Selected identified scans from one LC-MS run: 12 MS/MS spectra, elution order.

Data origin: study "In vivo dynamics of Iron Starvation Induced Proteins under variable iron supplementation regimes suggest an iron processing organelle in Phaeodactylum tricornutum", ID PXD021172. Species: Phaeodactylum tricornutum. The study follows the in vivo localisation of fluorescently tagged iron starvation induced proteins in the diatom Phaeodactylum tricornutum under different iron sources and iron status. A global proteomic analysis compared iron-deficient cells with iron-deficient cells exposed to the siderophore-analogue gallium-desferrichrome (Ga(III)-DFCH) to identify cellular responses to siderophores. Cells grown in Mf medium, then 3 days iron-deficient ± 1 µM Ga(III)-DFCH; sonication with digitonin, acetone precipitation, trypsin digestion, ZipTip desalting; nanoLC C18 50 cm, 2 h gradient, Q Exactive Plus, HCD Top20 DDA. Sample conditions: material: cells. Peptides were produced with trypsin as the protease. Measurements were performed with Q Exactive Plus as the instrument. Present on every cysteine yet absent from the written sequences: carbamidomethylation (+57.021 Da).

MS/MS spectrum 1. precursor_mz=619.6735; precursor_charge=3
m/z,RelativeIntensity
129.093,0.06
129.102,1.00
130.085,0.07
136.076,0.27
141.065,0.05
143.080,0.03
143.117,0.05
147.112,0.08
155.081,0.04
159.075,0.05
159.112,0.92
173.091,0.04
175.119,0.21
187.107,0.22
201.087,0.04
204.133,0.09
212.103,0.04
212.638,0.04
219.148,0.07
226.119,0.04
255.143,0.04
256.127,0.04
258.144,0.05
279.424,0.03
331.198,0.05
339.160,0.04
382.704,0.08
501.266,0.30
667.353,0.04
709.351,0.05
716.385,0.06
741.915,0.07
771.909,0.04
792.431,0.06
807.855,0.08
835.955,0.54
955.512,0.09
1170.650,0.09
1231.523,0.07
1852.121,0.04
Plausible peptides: {"SVSTVVRPVTDSKPQEK": "90%"}
Elemental formula: C79H137N23O28 | Error: -0.9 ppm
Ions assigned: 129.102 y1-H2O, 159.112 a2, 835.955 y15^2, 501.266 y4, 187.107 b2, 147.112 y1, 741.915 y13^2, 130.085 y1-NH3, 792.431 y14^2, 716.385 y6, 258.144 y2-H2O, 226.119 PQ internal, 256.127 b3-H2O

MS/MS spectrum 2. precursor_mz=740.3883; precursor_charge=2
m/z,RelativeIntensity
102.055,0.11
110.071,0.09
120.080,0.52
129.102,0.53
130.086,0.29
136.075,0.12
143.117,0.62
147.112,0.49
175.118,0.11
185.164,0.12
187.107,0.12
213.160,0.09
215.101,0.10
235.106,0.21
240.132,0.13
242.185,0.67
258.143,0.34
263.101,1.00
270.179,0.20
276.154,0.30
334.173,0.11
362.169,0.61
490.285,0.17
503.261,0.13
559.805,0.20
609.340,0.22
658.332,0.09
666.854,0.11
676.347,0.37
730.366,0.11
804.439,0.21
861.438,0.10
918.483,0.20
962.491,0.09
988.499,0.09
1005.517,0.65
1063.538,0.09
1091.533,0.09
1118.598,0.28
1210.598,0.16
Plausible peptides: {"FDVLSNKGETIEK": "99%"}
Elemental formula: C65H106N16O23 | Error: +0.3 ppm
Ions assigned: 263.101 b2, 1005.517 y9, 362.169 b3, 129.102 y1-H2O, 120.080 F immonium, 147.112 y1, 676.347 y6, 258.143 y2-H2O, 276.154 y2, 130.086 y1-NH3, 1118.598 y10, 609.340 y11^2, 235.106 a2, 804.439 y7, 918.483 y8, 559.805 y10^2, 490.285 y4, 503.261 y9^2, 185.164 VL-CO internal, 187.107 DV-CO internal, 102.055 E immonium, 666.854 y12^2, 334.173 a3, 861.438 b8, 215.101 DV internal, 658.332 y6-H2O, 1091.533 b10, 213.160 VL internal, 1063.538 a10

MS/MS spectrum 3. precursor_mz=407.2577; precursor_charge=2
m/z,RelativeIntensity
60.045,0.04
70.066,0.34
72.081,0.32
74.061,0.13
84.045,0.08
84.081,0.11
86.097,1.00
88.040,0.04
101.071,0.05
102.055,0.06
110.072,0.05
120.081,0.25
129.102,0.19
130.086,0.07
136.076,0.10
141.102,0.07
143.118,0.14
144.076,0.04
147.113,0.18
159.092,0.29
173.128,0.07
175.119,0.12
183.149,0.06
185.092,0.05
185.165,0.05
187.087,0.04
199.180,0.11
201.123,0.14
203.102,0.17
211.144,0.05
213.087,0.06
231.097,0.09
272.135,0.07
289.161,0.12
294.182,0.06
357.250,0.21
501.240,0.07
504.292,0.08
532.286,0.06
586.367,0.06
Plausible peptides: {"TELLPLK": "90%"}
Elemental formula: C38H68N8O11 | Error: +0.1 ppm
Ions assigned: 86.097 L/I immonium, 70.066 P immonium, 357.250 y3, 129.102 y1-H2O, 147.113 y1, 203.102 a2, 74.061 a1, 84.081 K-NH3 immonium, 231.097 b2, 84.045 E-H2O immonium, 130.086 y1-NH3, 102.055 E immonium, 213.087 b2-H2O, 183.149 LP-CO internal, 211.144 LP internal

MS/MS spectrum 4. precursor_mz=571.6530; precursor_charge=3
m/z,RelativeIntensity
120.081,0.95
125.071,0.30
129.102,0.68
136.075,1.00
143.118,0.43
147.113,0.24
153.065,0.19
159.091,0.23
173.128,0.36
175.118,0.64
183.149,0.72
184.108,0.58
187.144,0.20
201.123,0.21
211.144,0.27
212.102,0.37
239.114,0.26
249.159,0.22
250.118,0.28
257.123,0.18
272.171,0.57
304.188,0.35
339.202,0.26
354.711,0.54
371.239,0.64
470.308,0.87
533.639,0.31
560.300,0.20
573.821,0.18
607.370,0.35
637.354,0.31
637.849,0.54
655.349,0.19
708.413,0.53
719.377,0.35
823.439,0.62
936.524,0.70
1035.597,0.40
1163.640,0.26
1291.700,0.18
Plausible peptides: {"NPPIQQVIDTHVVPR": "99%"}
Elemental formula: C76H125N23O22 | Error: +0.1 ppm
Ions assigned: 470.308 y4, 183.149 PI-CO internal, 936.524 y8, 175.118 y1, 371.239 y3, 823.439 y7, 184.108 a2, 272.171 y2, 354.711 y6^2, 637.849 y11-NH3^2, 708.413 y6, 1035.597 y9, 212.102 b2, 607.370 y5, 304.188 y5^2, 533.639 y14^3, 637.354 y11-H2O^2, 211.144 PI internal, 1163.640 y10, 339.202 PIQ internal, 239.114 TH internal, 257.123 QQ internal, 1291.700 y11, 573.821 y10-NH3^2

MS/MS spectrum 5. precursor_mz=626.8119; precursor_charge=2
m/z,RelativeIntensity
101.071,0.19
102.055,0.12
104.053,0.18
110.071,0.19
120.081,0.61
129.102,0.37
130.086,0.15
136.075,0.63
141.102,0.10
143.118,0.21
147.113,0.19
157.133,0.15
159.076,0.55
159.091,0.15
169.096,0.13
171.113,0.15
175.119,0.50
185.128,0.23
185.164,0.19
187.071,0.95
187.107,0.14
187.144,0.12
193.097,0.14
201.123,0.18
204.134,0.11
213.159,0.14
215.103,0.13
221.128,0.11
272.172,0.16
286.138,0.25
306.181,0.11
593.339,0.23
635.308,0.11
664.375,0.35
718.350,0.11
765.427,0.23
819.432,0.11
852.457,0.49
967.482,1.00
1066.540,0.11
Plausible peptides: {"DAVDSTASFLAR": "99%"}
Elemental formula: C53H85N15O20 | Error: -0.2 ppm
Ions assigned: 967.482 y9, 187.071 b2, 120.081 F immonium, 159.076 a2, 175.119 y1, 852.457 y8, 664.375 y6, 286.138 b3, 593.339 y5, 765.427 y7, 185.128 LA internal, 143.118 AV-CO internal, 171.113 AV internal, 157.133 LA-CO internal, 187.107 VD-CO internal, 215.103 VD internal, 1066.540 y10

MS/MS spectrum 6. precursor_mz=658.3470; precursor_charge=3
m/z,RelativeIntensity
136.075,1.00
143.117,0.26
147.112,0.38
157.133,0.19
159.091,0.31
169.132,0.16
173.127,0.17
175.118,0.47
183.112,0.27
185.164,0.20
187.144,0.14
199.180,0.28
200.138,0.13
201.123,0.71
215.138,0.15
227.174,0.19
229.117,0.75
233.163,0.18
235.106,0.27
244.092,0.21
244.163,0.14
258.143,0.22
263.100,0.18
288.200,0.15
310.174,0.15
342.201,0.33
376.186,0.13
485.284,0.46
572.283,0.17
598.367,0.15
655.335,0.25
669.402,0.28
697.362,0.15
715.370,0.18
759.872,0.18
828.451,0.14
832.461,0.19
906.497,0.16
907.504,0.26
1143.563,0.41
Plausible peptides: {"IDLLDFISSDAKHELEK": "90%"}
Elemental formula: C88H141N21O30 | Error: +1.9 ppm
Ions assigned: 229.117 b2, 201.123 a2, 1143.563 y10, 147.112 y1, 342.201 b3, 655.335 y5, 258.143 y2-H2O, 759.872 y13^2, 572.283 y10^2, 376.186 LDF internal

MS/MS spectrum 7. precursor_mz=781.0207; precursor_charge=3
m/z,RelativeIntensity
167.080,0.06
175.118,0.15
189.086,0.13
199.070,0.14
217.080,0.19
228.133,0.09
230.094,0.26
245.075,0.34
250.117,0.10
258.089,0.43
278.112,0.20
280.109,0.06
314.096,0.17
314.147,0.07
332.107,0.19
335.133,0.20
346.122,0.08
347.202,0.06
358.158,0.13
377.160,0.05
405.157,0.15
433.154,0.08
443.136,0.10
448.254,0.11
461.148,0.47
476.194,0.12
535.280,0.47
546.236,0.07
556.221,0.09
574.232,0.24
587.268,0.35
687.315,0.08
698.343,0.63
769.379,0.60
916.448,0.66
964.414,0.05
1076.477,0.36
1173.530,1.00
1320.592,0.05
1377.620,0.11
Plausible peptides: {"DTDEIINYGFPCFAYSTTAR": "99%"}
Elemental formula: C104H149N25O35S | Error: +1.5 ppm
Ions assigned: 1173.530 y10, 916.448 y8, 698.343 y6, 769.379 y7, 461.148 b4, 535.280 y5, 258.089 PC internal, 1076.477 y9, 587.268 y10^2, 245.075 DE internal, 230.094 PC-CO internal, 574.232 b5, 278.112 NY internal, 335.133 NYG internal, 217.080 b2, 332.107 b3, 314.096 b3-H2O, 405.157 FPC internal, 175.118 y1, 199.070 b2-H2O, 358.158 DEI internal, 189.086 a2, 476.194 PCFA internal, 1377.620 y12, 448.254 y4, 250.117 NY-CO internal, 443.136 b4-H2O, 556.221 b5-H2O, 228.133 IN internal, 346.122 TDE internal, 433.154 a4, 687.315 b6, 546.236 a5, 347.202 y3, 1320.592 y11, 964.414 b8

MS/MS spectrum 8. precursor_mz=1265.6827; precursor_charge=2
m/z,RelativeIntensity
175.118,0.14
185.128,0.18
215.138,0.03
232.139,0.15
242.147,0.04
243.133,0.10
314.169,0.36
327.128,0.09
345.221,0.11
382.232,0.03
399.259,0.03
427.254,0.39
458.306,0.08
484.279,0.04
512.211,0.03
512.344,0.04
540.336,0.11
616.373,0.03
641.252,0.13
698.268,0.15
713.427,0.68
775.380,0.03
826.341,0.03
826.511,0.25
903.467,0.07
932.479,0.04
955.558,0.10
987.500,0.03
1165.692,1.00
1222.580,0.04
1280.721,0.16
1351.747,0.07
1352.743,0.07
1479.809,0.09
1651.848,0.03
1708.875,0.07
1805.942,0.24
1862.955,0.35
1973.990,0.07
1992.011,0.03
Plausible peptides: {"AIELLQGPGGDQADPIELPSALLGR": "99%"}
Elemental formula: C111H184N30O37 | Error: +2.8 ppm
Ions assigned: 1165.692 y11, 713.427 y7, 427.254 b4, 314.169 b3, 1862.955 y19, 826.511 y8, 1805.942 y18, 185.128 b2, 1280.721 y12, 232.139 y2, 175.118 y1, 345.221 y3, 540.336 b5, 955.558 y9, 243.133 IE internal, 1479.809 y14, 327.128 PGGD internal, 458.306 y4, 1973.990 y20-NH3, 1352.743 y13+i, 1708.875 y17, 903.467 y18^2, 1351.747 y13, 242.147 LQ internal, 512.344 a5, 215.138 IE-CO internal, 987.500 y20-NH3^2, 616.373 y6, 399.259 a4, 1651.848 y16

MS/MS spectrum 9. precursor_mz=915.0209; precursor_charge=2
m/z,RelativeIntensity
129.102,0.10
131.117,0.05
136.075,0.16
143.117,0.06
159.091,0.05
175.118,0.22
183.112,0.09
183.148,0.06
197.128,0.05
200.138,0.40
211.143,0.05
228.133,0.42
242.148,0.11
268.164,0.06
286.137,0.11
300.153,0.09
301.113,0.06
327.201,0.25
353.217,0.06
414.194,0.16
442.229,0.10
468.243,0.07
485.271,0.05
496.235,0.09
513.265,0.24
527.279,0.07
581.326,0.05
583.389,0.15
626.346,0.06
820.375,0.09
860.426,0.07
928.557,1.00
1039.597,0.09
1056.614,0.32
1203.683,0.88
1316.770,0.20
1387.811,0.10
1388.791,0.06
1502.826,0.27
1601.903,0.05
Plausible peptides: {"NLVDAIFQPTFPVLVR": "99%"}
Elemental formula: C87H137N21O22 | Error: +1.4 ppm
Ions assigned: 928.557 y8, 1203.683 y10, 228.133 b2, 200.138 a2, 1056.614 y9, 1502.826 y13, 327.201 b3, 513.265 b5, 175.118 y1, 1316.770 y11, 583.389 y5, 286.137 VDA internal, 442.229 b4, 1387.811 y12, 300.153 DAI internal, 496.235 b5-NH3, 1039.597 y9-NH3, 626.346 b6, 197.128 PV internal, 1601.903 y14, 485.271 a5

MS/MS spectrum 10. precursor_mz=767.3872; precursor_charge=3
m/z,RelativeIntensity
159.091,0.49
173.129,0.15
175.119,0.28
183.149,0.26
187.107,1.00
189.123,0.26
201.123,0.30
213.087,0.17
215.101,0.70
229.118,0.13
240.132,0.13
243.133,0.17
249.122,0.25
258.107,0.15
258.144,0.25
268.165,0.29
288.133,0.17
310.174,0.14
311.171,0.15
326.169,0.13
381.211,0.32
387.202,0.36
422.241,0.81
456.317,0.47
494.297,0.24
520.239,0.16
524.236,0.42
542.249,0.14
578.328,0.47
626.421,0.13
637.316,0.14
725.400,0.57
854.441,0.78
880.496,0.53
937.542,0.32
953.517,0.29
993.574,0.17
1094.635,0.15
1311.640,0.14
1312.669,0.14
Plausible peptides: {"DVFTGIGAEVTEQVEFGVFQK": "90%"}
Elemental formula: C105H158N24O34 | Error: +1.1 ppm
Ions assigned: 187.107 a2, 422.241 y3, 854.441 y7, 215.101 b2, 725.400 y6, 578.328 y5, 201.123 VT internal, 953.517 y8, 258.144 y2-NH3, 249.122 FT internal, 520.239 b5, 258.107 EQ internal, 173.129 VT-CO internal, 1311.640 y11, 229.118 EV internal

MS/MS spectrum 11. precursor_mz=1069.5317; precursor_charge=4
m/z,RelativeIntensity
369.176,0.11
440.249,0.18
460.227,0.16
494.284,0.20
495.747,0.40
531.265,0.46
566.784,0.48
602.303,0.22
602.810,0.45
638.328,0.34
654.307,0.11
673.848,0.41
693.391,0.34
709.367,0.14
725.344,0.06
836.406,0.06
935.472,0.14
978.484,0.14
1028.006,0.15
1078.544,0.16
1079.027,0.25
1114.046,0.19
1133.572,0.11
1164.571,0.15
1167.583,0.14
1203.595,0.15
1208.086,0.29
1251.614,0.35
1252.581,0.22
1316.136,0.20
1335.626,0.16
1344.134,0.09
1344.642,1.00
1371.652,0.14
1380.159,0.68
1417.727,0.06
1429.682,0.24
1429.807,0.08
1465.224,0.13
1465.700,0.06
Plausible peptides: {"ITPQPGVDPVEAAAAVAGESSTATWTVVWTDLLTACDRYR": "90%"}
Elemental formula: C188H292N50O62S | Error: +0.5 ppm
Ions assigned: 1344.642 y23^2, 1380.159 y24^2, 1251.614 y21^2, 693.391 b7, 1208.086 y20^2, 1429.682 y25^2, 494.284 y3, 1316.136 y22^2, 1114.046 y18^2, 440.249 b4, 1078.544 y17^2, 1335.626 y23-H2O^2, 1164.571 y19^2, 1028.006 y16^2, 1167.583 y9, 1371.652 y24-NH3^2, 1465.224 y26^2, 1133.572 b11, 369.176 PGVD internal, 1417.727 b15

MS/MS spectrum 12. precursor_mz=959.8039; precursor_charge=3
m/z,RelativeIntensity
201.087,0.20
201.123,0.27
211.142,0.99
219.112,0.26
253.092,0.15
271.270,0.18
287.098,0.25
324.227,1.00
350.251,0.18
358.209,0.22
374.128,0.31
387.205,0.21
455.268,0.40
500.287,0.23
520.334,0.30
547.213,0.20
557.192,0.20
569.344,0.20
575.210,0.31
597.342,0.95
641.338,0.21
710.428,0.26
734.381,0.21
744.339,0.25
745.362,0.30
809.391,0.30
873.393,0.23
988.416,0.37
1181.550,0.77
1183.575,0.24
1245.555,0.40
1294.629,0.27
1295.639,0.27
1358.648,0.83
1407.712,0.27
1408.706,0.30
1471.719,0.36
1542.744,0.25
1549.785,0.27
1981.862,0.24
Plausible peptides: {"ASGNDFAFPIIMAAIISAVDEHGDLM[Oxidation]R": "90%"}
Elemental formula: C126H197N33O40S2 | Error: +2.1 ppm
Ions assigned: 324.227 PII internal, 597.342 PIIMAA internal, 1358.648 y12, 1181.550 y11-CH4SO, 1245.555 y11, 455.268 PIIM internal, 988.416 y8, 1471.719 y13, 575.210 b6-NH3, 374.128 SGND internal, 809.391 y7-CH4SO, 1542.744 y14, 744.339 y6, 287.098 GND internal, 873.393 y7, 387.205 IMAA internal